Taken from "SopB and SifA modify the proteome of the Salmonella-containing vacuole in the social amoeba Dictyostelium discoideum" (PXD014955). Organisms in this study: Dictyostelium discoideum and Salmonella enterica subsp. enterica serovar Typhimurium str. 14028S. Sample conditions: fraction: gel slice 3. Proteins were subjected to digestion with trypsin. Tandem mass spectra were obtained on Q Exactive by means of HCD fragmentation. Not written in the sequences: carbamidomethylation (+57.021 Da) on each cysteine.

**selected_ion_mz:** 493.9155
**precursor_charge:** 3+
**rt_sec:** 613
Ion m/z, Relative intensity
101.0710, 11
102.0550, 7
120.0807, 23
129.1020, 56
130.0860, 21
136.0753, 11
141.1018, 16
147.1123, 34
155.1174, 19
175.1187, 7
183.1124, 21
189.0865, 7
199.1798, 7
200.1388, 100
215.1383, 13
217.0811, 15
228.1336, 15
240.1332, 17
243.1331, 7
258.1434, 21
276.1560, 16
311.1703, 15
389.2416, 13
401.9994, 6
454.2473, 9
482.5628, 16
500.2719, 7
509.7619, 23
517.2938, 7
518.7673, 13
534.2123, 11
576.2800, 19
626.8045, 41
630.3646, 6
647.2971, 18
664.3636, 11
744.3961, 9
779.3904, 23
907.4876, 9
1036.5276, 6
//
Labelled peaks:
y1 147.1123
y2 276.1560
y3 389.2416
y4 517.2938
y5 664.3636
y6 779.3904
y7 907.4876
y7(2+) 454.2473
y8 1036.5276
y8(2+) 518.7673
y9(2+) 576.2800
y10(2+) 626.8045
b2 228.1336
y1-H2O 129.1020
y1-NH3 130.0860
y2-H2O 258.1434
y4-NH3 500.2719
y8-H2O(2+) 509.7619
b3-H2O 311.1703
a2 200.1388
internal-TD-CO 189.0865
internal-IT 215.1383
internal-TD 217.0811
internal-IE 243.1331
imm. Q 101.0710
imm. E 102.0550
imm. F 120.0807
Top hit: NITDEKDFQIEK
Confidence: 0.99
Other candidates: none close
PTMs: none
Elemental formula: C64H102N16O24
Monoisotopic mass: 1478.7253 Da
Precursor error: -0.4 ppm
Bond coverage: 10 of 11
Species: Dictyostelium discoideum
Order taken from the database: N1-I2